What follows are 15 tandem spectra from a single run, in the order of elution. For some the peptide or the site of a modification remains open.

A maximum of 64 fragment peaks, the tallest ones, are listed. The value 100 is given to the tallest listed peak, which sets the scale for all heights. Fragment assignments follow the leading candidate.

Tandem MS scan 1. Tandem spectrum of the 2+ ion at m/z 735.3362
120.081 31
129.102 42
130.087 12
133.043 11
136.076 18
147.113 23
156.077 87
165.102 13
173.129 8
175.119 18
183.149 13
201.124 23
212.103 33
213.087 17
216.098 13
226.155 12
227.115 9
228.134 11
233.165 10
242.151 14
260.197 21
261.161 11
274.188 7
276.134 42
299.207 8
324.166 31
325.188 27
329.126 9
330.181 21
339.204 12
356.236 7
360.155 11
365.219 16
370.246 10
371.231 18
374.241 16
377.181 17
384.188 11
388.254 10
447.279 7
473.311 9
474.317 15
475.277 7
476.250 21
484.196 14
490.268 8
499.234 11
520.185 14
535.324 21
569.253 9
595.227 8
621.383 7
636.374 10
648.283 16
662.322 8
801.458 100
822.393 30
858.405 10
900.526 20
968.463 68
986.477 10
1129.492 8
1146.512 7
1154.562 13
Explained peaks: 156.077 [y1], 227.115 [y2], 324.166 [y3], 484.196 [y4], 822.393 [y7], 1129.492 [y9], 226.155 [b2], 648.283 [b5], 986.477 [b8], 1146.512 [b9], 595.227 [y5-NH3], 968.463 [b8-H2O], 329.126 [int. C(cam)PA], 339.204 [int. PLQ], 360.155 [int. PDF], 499.234 [int. C(cam)PLQ], 520.185 [int. PDFC(cam)], 120.081 [imm. F], 133.043 [imm. C(cam)]
Suggested sequence: KPDFC(cam)PLQC(cam)PAH [confident, 99%]
Chemical formula: C64H96N18O18S2 | Precursor error: -0.9 ppm | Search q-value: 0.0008 | Measured neutral mass: 1468.658 Da | Order not fixed by the main ion series: K1-P2, F4-C5, P6-Q8

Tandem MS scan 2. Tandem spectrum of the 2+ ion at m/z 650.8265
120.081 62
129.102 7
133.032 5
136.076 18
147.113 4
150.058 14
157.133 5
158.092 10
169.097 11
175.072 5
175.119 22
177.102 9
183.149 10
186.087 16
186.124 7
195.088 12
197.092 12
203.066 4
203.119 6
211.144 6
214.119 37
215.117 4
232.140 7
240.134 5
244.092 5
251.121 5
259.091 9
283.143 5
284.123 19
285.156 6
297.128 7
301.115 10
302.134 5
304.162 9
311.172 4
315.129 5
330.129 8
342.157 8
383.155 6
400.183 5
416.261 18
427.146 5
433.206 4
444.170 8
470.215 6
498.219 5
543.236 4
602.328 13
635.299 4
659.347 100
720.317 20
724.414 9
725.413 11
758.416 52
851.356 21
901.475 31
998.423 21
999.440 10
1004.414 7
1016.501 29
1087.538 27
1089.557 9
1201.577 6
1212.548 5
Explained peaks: 175.119 [y1], 232.140 [y2], 416.261 [y4], 602.328 [y6], 659.347 [y7], 758.416 [y8], 901.475 [y9], 1016.501 [y10], 1087.538 [y11], 1201.577 [y12], 214.119 [b2], 285.156 [b3], 400.183 [b4], 543.236 [b5], 158.092 [y1-NH3], 215.117 [y2-NH3], 197.092 [b2-NH3], 383.155 [b4-NH3], 186.124 [a2], 186.087 [int. NA], 244.092 [int. GGE], 259.091 [int. DE(me)], 301.115 [int. NAD], 315.129 [int. GGEA], 330.129 [int. ADE(me)], 444.170 [int. NADE(me)]
Suggested sequence: VNADE(me)VGGEALGR [probable, 90%]
Chemical formula: C53H89N17O21 | Precursor error: -2.6 ppm | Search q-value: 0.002 | Measured neutral mass: 1299.638 Da | Order not fixed by the main ion series: G8-E9, A10-L11

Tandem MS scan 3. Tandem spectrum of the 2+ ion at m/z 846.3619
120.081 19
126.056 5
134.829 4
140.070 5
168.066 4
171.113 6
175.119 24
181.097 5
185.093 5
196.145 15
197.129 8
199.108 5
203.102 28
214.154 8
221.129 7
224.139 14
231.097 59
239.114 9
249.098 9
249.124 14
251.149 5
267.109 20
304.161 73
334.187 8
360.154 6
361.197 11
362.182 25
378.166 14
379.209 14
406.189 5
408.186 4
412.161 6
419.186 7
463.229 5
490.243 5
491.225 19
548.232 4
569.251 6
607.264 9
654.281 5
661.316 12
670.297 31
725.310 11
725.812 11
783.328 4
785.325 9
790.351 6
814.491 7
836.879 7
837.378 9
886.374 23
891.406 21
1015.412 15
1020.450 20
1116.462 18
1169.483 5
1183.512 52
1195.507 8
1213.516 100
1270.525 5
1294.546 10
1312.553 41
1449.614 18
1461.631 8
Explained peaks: 175.119 [y1], 406.189 [y3], 569.251 [y4], 670.297 [y5], 785.325 [y6], 886.374 [y7], 1015.412 [y8], 1116.462 [y9], 1213.516 [y10], 607.264 [y10^2], 1461.631 [y12], 231.097 [b2], 378.166 [b3], 1195.507 [y10-H2O], 360.154 [b3-H2O], 203.102 [a2], 120.081 [imm. F]
Suggested sequence: TEFTPTETDTYAC(cam)R [confident, 99%]
Chemical formula: C71H106N18O28S | Precursor error: -3.1 ppm | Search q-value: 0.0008 | Protein: Beta-2-microglobulin (B2m, P01887) | Residues: 88-101 | Measured neutral mass: 1690.709 Da | Order not fixed by the main ion series: T1-E2, A12-C13

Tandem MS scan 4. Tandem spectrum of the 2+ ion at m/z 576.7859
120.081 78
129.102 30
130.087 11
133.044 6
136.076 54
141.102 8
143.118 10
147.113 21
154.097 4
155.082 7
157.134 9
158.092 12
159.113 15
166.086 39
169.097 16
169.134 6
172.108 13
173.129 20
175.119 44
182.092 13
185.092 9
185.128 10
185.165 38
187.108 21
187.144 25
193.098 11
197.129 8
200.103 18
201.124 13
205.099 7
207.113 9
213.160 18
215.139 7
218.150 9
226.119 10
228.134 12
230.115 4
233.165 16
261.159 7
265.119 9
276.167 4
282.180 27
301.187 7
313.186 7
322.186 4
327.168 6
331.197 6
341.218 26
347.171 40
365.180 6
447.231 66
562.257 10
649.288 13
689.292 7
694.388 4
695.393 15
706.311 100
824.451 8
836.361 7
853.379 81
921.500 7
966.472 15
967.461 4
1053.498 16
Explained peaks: 175.119 [y1], 276.167 [y2], 447.231 [y4], 562.257 [y5], 649.288 [y6], 706.311 [y7], 853.379 [y8], 966.472 [y9], 1053.498 [y10], 187.108 [b2], 158.092 [y1-NH3], 689.292 [y7-NH3], 836.361 [y8-NH3], 169.097 [b2-H2O], 282.180 [b3-H2O], 159.113 [a2], 173.129 [int. SL-CO], 201.124 [int. SL], 205.099 [int. FG], 233.165 [int. LF-CO], 261.159 [int. LF], 120.081 [imm. F]
Suggested sequence: VSLFGSN(deam)GNTR [confident, 99%]
Chemical formula: C48H77N15O18 | Precursor error: +0.1 ppm | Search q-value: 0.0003 | Protein: Inactive pancreatic lipase-related protein 1 (Pnliprp1, Q5BKQ4) | Residues: 375-385 | Measured neutral mass: 1151.557 Da | Order not fixed by the main ion series: G8-N9

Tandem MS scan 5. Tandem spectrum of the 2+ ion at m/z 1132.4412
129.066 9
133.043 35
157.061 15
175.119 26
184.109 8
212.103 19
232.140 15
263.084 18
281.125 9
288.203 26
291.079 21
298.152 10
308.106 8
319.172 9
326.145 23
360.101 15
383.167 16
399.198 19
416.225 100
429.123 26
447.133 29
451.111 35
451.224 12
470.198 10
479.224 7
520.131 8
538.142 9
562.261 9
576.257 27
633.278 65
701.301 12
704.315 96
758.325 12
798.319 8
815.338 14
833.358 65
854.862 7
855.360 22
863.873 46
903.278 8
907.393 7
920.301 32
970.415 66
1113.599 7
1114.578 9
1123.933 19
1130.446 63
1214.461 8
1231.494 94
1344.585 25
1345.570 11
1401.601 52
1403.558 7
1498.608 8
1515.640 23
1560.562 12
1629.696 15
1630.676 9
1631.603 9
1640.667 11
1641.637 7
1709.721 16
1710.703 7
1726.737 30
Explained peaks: 175.119 [y1], 232.140 [y2], 319.172 [y3], 416.225 [y4], 576.257 [y5], 633.278 [y6], 704.315 [y7], 833.358 [y8], 970.415 [y9], 1130.446 [y10], 1231.494 [y11], 1344.585 [y12], 1401.601 [y13], 701.301 [y13^2], 1515.640 [y14], 758.325 [y14^2], 1629.696 [y15], 1726.737 [y16], 863.873 [y16^2], 907.393 [y17^2], 291.079 [b2], 451.111 [b3], 538.142 [b4], 920.301 [b8], 1560.562 [b13], 1631.603 [b14], 399.198 [y4-NH3], 1214.461 [y11-NH3], 1498.608 [y14-NH3], 1709.721 [y16-NH3], 854.862 [y16-H2O^2], 855.360 [y16-NH3^2], 520.131 [b4-H2O], 903.278 [b8-NH3], 263.084 [a2], 1123.933 [precursor-NH3^2], 129.066 [int. AG], 184.109 [int. PN-CO], 212.103 [int. PN], 308.106 [int. FC(cam)], 326.145 [int. PNN], 383.167 [int. PNNG], 133.043 [imm. C(cam)]
Suggested sequence: C(pyrocam)FC(cam)SPNNGLTC(cam)HEAGC(cam)PSGR [likely, 75%]
Measured neutral mass: 2262.868 Da

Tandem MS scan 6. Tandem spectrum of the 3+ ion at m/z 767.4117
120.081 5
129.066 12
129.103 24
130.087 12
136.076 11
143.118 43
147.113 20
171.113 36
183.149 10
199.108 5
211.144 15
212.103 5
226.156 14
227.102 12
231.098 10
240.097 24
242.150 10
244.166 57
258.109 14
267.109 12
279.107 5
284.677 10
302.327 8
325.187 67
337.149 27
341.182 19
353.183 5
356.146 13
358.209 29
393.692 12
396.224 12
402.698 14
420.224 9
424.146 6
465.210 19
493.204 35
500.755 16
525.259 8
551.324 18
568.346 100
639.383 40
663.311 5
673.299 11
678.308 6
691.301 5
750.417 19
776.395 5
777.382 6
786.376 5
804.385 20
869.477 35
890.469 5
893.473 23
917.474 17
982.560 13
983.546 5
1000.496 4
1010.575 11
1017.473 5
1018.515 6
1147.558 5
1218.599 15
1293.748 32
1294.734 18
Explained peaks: -
Suggested sequence: unidentified
Measured neutral mass: 2299.213 Da

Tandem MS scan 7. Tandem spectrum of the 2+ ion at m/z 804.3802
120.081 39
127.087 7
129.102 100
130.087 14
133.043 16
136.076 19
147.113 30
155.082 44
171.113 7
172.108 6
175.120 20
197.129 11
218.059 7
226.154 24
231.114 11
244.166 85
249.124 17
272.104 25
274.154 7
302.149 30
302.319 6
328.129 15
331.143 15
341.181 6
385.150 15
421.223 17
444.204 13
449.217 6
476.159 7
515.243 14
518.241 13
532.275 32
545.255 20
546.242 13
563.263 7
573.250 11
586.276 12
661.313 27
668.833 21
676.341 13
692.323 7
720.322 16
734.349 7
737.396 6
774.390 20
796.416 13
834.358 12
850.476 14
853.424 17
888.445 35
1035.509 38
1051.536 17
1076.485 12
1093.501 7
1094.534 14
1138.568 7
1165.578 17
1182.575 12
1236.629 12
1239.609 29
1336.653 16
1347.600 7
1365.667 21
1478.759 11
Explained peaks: 147.113 [y1], 244.166 [y2], 532.275 [y5], 661.313 [y6], 774.390 [y7], 888.445 [y8], 1035.509 [y9], 1182.575 [y10], 1239.609 [y11], 1336.653 [y12], 668.833 [y12^2], 272.104 [b2], 573.250 [b5], 720.322 [b6], 834.358 [b7], 1076.485 [b9], 129.102 [y1-H2O], 130.087 [y1-NH3], 226.154 [y2-H2O], 341.181 [y3-NH3], 515.243 [y5-NH3], 545.255 [a5], 692.323 [a6], 127.087 [int. PG-CO], 155.082 [int. PG], 302.149 [int. PGF], 449.217 [int. PGFF], 563.263 [int. PGFFN], 676.341 [int. PGFFNL], 120.081 [imm. F]
Suggested sequence: C(pyrocam)KPGFFNLESSNPK [likely, 75%]
Measured neutral mass: 1606.746 Da

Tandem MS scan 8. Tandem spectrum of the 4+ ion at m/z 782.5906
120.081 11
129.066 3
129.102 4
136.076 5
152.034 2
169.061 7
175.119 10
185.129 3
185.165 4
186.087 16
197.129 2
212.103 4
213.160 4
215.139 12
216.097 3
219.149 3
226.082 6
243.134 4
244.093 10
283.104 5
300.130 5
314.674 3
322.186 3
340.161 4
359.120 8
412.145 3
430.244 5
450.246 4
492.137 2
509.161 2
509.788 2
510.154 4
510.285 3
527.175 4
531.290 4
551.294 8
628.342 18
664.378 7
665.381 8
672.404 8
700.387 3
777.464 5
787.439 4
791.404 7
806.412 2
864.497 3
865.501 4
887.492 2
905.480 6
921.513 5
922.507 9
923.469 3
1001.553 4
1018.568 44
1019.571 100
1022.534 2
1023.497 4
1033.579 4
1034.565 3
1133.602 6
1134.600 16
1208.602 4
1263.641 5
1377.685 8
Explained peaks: 430.244 [y3], 531.290 [y4], 905.480 [y7], 243.134 [b2], 129.102 [y1-H2O], 887.492 [y7-H2O], 215.139 [a2], 120.081 [imm. F]
Suggested sequence: EIFPNQM(ox)SDDC(cam)MDADGNKHFLNTPWK picked at isotope +1 [unlikely, 25%]; else EIFPNQMSDDC(cam)M(ox)DADGNKHFLNTPWK picked at isotope +1 [unlikely, 25%]; else EIFP(ox)NQMSDDC(cam)MDADGNKHFLNTPWK picked at isotope +1 [unlikely, 5%]
Same sequence; the site is what is uncertain.
Measured neutral mass: 3126.333 Da (M+1 peak)

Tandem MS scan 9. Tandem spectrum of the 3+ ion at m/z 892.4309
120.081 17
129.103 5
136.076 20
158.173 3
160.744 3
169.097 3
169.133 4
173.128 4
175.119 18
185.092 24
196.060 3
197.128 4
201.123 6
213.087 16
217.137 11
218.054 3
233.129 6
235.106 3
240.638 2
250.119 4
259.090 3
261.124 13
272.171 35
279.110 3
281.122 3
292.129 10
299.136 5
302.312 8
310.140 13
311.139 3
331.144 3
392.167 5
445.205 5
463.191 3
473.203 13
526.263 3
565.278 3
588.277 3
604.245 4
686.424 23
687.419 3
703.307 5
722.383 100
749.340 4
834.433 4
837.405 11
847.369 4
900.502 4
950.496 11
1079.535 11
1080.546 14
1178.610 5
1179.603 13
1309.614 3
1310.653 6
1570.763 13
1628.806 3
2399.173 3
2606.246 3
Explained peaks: 175.119 [y1], 526.263 [y4], 722.383 [y6], 837.405 [y7], 950.496 [y8], 1079.535 [y9], 1178.610 [y10], 201.123 [b2], 173.128 [a2], 310.140 [int. DPP], 473.203 [int. DPPY], 120.081 [imm. F], 136.076 [imm. Y], 1080.546 [y9 13C]
Suggested sequence: VTFTSGQRDPPYM(ox)VELDPVTSYR picked at isotope +1 [possible, 55%]; else VTFTSGQRDP(ox)PYMVELDPVTSYR picked at isotope +1 [unlikely, 10%]; else VTFTSGQRDPP(ox)YMVELDPVTSYR picked at isotope +1 [unlikely, 10%]; else VTFTSGQ(deam)RDPPYM(ox)VELDPVTSYR [unlikely, 10%]
Protein: Protein-glutamine gamma-glutamyltransferase 4 (Tgm4, Q8BZH1) | Residues: 59-81 | Measured neutral mass: 2674.271 Da (M+1 peak)

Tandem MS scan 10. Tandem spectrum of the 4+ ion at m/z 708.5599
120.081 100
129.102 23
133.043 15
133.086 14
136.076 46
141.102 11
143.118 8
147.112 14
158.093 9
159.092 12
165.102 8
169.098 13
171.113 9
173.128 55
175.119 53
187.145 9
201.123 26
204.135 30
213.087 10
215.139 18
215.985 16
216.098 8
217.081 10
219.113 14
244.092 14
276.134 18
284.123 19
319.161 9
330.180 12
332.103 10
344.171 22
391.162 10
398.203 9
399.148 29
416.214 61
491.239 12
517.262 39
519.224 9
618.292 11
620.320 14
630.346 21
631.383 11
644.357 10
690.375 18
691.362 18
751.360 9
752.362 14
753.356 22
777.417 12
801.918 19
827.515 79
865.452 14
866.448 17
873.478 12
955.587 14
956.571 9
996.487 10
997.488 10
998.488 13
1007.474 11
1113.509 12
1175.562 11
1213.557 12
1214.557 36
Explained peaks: 147.112 [y1], 204.135 [y2], 319.161 [y3], 416.214 [y4], 517.262 [y5], 630.346 [y6], 777.417 [y7], 1007.474 [y9], 1175.562 [y11], 276.134 [b2], 391.162 [b3], 519.224 [b4], 618.292 [b5], 129.102 [y1-H2O], 398.203 [y4-H2O], 284.123 [int. DPA], 332.103 [int. C(cam)GN], 399.148 [int. DPAD], 120.081 [imm. F], 133.043 [imm. C(cam)], 136.076 [imm. Y]
Suggested sequence: FQDQVSGLC(cam)GNYN(deam)GDPADDFLTPDGK [possible, 55%]; else FQDQVSGLC(cam)GNYNGDPADDFLTPDGK picked at isotope +1 [unlikely, 25%]; else FQDQVSGLC(cam)GN(deam)YNGDPADDFLTPDGK [unlikely, 10%]
A deamidated peptide is hard to tell from a heavier isotope of the unmodified one.
Protein: Mucin-2 (Fcgbpl1, E9PVG8) | Residues: 187-212 | Measured neutral mass: 2830.210 Da

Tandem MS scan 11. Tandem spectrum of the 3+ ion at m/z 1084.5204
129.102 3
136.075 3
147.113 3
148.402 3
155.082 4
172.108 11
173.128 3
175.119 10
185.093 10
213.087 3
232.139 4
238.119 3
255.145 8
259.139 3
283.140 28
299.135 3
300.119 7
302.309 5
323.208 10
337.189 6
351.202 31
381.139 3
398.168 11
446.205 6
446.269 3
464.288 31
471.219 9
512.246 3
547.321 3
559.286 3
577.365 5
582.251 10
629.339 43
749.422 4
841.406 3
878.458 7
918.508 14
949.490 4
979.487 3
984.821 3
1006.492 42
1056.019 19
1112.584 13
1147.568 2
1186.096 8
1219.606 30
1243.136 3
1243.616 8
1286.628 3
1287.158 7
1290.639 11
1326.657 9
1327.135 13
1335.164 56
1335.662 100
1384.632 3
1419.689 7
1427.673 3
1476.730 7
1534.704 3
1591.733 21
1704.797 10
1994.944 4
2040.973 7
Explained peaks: 175.119 [y1], 629.339 [y6], 841.406 [y8], 1006.492 [y17^2], 1056.019 [y18^2], 1112.584 [y19^2], 1186.096 [y20^2], 1243.616 [y21^2], 1335.662 [y23^2], 1476.730 [y26^2], 984.821 [y26^3], 213.087 [b2], 300.119 [b3], 582.251 [b6], 259.139 [y2-NH3], 1994.944 [y17-NH3], 1326.657 [y23-H2O^2], 1327.135 [y23-NH3^2], 1419.689 [y25-NH3^2], 185.093 [a2], 155.082 [int. PG], 283.140 [int. PGQ], 398.168 [int. PDGQ]
Suggested sequence: DPSPGQPSN(deam)FIVPFQEQAWQRPDGQPATR [likely, 80%]
Measured neutral mass: 3250.539 Da

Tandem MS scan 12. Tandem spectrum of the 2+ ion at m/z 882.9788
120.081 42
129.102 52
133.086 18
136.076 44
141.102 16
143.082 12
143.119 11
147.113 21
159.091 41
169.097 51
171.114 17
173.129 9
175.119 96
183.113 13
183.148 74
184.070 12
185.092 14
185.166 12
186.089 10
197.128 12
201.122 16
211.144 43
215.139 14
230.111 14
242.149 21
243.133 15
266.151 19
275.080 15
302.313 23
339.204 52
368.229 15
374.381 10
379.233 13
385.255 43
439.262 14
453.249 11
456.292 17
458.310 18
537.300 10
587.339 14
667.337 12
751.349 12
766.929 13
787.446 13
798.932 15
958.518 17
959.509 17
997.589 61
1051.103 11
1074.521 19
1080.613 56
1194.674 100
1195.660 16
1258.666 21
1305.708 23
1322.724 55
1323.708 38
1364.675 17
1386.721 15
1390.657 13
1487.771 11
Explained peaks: 175.119 [y1], 385.255 [y3], 456.292 [y4], 587.339 [y5], 787.446 [y7], 997.589 [y9], 1258.666 [y11], 1386.721 [y12], 798.932 [y14^2], 169.097 [b2], 266.151 [b3], 379.233 [b4], 368.229 [y3-NH3], 439.262 [y4-NH3], 1322.724 [y12-CH4SO], 766.929 [y14-CH4SO^2], 751.349 [b7-NH3], 141.102 [a2], 339.204 [int. PLQ]
Suggested sequence: PAPLQNM(ox)LPSLMAPLR [confident, 99%]
Chemical formula: C78H133N21O21S2 | Precursor error: +0.2 ppm | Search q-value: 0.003 | Protein: Collagen alpha-3(VI) chain (Col6a3, E9PWQ3) | Residues: 609-624 | Measured neutral mass: 1763.943 Da | Order not fixed by the main ion series: P1-A2, N6-M7, L8-P9, S10-L11, P14-L15

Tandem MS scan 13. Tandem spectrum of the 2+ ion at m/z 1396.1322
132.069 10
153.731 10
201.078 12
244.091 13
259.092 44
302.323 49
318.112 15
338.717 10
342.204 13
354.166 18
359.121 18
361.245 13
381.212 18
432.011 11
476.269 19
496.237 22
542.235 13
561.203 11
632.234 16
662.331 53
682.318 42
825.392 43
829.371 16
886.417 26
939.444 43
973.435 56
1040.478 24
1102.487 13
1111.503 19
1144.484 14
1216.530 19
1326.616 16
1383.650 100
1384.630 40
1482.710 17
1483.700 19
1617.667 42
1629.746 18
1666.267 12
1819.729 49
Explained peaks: 361.245 [y3], 476.269 [y4], 662.331 [y6], 825.392 [y7], 939.444 [y8], 1040.478 [y9], 1326.616 [y12], 1383.650 [y13], 1482.710 [y14], 1629.746 [y15], 259.092 [b2], 1144.484 [y20-H2O^2], 354.166 [b3-H2O], 342.204 [int. ILD]
Suggested sequence: EEILDNWNM(ox)FVGSQATNYGEDLTK picked at isotope +1 [likely, 80%]
Measured neutral mass: 2790.250 Da (M+1 peak)

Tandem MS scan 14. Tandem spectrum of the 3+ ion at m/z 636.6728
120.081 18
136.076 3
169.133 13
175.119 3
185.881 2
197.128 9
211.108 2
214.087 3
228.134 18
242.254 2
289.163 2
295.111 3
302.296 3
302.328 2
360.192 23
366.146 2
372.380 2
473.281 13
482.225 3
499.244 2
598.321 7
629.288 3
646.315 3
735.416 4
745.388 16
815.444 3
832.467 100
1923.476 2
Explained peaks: 175.119 [y1], 289.163 [y3], 473.281 [y5], 735.416 [y7], 832.467 [y8], 228.134 [b2], 499.244 [b5], 598.321 [b6], 745.388 [b7], 815.444 [y8-NH3], 211.108 [b2-NH3], 482.225 [b5-NH3], 169.133 [int. PV-CO], 197.128 [int. PV], 295.111 [int. FM(ox)], 360.192 [int. PVY], 366.146 [int. FM(ox)A], 120.081 [imm. F], 136.076 [imm. Y]
Suggested sequence: VQVN(deam)GVFM(ox)ALPVYLAGGR [probable, 95%]
Chemical formula: C87H138N22O24S | Precursor error: -0.5 ppm | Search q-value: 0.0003 | Protein: Mucin-2 (Fcgbpl1, E9PVG8) | Residues: 1333-1350 | Measured neutral mass: 1906.997 Da | Order not fixed by the main ion series: V1-Q2, V3-G5, M8-L10, V12-Y13, L14-A15

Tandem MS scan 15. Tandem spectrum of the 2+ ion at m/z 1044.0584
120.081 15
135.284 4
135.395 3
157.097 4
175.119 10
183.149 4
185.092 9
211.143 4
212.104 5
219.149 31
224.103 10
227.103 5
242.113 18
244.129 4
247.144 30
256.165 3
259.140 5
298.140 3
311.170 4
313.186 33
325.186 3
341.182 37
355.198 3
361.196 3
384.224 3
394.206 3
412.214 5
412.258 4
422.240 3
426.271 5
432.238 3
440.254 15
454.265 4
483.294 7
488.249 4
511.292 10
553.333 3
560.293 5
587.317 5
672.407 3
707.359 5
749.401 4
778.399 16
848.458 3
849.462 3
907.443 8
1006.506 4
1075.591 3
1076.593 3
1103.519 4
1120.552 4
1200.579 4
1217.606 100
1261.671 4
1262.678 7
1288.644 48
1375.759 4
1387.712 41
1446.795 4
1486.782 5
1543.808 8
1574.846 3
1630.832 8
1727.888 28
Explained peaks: 175.119 [y1], 361.196 [y2], 432.238 [y3], 560.293 [y5], 707.359 [y6], 778.399 [y7], 907.443 [y8], 1006.506 [y9], 1120.552 [y10], 1217.606 [y11], 1288.644 [y12], 1387.712 [y13], 1486.782 [y14], 1543.808 [y15], 1630.832 [y16], 1727.888 [y17], 247.144 [b2], 1103.519 [y10-NH3], 1200.579 [y11-NH3], 219.149 [a2], 157.097 [int. GV], 183.149 [int. LP-CO], 185.092 [int. PS], 211.143 [int. LP], 212.104 [int. PN], 224.103 [int. PSG-H2O], 242.113 [int. PSG], 244.129 [int. SGV], 256.165 [int. GVV], 311.170 [int. PNV], 341.182 [int. PSGV], 355.198 [int. LPSG], 120.081 [imm. F]
Suggested sequence: FVLPSGVVAPNVEAFGAAWR [confident, 99%]
Chemical formula: C99H147N25O25 | Precursor error: +1.1 ppm | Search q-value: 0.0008 | Protein: Mucin-2 (Fcgbpl1, E9PVG8) | Residues: 2173-2192 | Measured neutral mass: 2086.102 Da | Order not fixed by the main ion series: F1-V2, G16-A17

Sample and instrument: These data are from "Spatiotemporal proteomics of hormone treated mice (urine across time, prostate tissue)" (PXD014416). In terms of species, the sample is from Mus musculus. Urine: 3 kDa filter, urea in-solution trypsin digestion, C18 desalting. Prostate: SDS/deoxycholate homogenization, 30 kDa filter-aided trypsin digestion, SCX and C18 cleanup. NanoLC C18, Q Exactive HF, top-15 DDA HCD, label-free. Sample conditions: material: prostate; treatment: untreated; time: 8 weeks. Digestion: trypsin. MS/MS fragmentation: HCD.